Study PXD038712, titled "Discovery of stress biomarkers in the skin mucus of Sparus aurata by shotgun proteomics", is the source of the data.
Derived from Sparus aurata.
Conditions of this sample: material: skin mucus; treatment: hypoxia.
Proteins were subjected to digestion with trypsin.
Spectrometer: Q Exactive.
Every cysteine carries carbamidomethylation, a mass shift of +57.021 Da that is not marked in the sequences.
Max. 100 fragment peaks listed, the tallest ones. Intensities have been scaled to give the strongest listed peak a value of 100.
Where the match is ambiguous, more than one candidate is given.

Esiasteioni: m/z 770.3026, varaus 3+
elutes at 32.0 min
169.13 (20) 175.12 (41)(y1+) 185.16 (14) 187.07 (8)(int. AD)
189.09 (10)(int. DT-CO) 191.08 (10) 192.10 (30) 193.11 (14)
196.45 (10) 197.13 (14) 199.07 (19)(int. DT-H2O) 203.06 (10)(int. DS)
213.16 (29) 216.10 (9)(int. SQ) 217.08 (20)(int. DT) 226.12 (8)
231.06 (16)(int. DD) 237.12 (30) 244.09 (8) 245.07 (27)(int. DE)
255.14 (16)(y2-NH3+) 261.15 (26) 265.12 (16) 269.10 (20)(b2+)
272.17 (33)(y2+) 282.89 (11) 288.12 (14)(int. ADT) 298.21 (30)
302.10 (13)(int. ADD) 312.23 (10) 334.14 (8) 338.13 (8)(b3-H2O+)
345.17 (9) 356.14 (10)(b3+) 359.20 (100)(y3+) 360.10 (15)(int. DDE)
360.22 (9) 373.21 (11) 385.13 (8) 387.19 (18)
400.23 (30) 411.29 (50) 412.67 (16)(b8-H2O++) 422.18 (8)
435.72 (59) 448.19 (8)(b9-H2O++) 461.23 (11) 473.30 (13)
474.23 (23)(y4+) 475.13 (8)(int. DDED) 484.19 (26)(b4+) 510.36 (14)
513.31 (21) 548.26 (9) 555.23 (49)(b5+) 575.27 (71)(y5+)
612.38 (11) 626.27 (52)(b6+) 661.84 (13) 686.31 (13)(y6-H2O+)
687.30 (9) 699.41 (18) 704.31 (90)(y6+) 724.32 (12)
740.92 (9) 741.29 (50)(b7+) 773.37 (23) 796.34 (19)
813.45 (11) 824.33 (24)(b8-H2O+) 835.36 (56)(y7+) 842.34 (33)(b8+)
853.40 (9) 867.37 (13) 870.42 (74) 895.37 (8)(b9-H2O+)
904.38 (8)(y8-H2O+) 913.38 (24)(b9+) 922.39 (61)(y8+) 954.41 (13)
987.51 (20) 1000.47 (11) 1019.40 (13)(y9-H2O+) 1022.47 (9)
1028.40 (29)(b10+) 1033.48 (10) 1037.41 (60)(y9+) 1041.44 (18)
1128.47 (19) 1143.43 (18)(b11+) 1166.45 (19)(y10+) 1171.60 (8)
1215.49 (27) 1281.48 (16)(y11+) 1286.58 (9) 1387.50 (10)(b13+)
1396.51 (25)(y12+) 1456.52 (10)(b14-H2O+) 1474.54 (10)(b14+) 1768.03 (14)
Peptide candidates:
1. HMSQAADTADDEDSMETDSPR	very high, 99%
Formula: C88H137N27O42S2
Monoisotopic mass: 2307.8856 Da
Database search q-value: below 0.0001
Protein match: Nucleoporin NUP188 (NUP188, A0A671W7S5)
Location: 1254-1274
Protein's organism: Sparus aurata
Precursor neutral mass: 2307.886 Da
Order not fixed by the main ion series: H1-M2